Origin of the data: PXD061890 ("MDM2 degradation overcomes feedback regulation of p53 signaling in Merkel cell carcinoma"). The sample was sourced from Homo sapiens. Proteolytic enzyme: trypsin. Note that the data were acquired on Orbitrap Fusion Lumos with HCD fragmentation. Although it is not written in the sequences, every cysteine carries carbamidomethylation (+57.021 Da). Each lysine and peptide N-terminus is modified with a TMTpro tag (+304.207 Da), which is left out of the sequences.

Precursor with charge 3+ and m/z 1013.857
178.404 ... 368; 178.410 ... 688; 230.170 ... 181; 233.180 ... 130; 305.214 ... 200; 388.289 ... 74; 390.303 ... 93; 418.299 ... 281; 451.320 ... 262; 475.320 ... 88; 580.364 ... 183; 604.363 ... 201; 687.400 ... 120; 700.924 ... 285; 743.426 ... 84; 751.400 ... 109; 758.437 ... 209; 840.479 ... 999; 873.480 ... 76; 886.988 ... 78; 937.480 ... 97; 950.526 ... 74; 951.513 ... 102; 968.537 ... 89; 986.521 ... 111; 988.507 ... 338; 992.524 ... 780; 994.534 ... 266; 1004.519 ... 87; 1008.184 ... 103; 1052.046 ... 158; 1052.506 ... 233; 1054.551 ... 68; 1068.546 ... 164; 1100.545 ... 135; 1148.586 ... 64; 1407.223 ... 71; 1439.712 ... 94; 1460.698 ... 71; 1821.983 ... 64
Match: LGEM(ox)WN(deam)NTAADDKQPYEK, 0.99
Modified residues: oxidation on M4 and deamidation on N6
Calculated mass: 3038.5477 Da
Matched intensity: 73%
From protein: High mobility group protein B1 (HMGB1, P09429)
Precursor neutral mass: 3038.549 Da
Residues the ladder does not order: N7-T8, A9-D11
Peak annotations: 451.320 (y(1)+) | 580.364 (y(2)+) | 743.426 (y(3)+) | 840.479 (y(4)+) | 968.537 (y(5)+) | 700.924 (y(6)++) | 758.437 (y(7)++) | 886.988 (y(10)++) | 994.534 (y(12)++) | 1052.046 (y(13)++) | 418.299 (b(1)+) | 475.320 (b(2)+) | 604.363 (b(3)+) | 751.400 (b(4)+) | 937.480 (b(5)+) | 1052.506 (b(6)+) | 1100.545 (b(14)++) | 950.526 (y(5)-H2O+) | 951.513 (y(5)-NH3+) | 687.400 (b(4)-CH4SO+) | 873.480 (b(5)-CH4SO+) | 988.507 (b(6)-CH4SO+) | 1460.698 (b(11)-CH4SO+) | 390.303 (a(1)+) | 992.524 (precursor-CH4SO+++) | 1008.184 (precursor-NH3+++) | 305.214 (whole tag)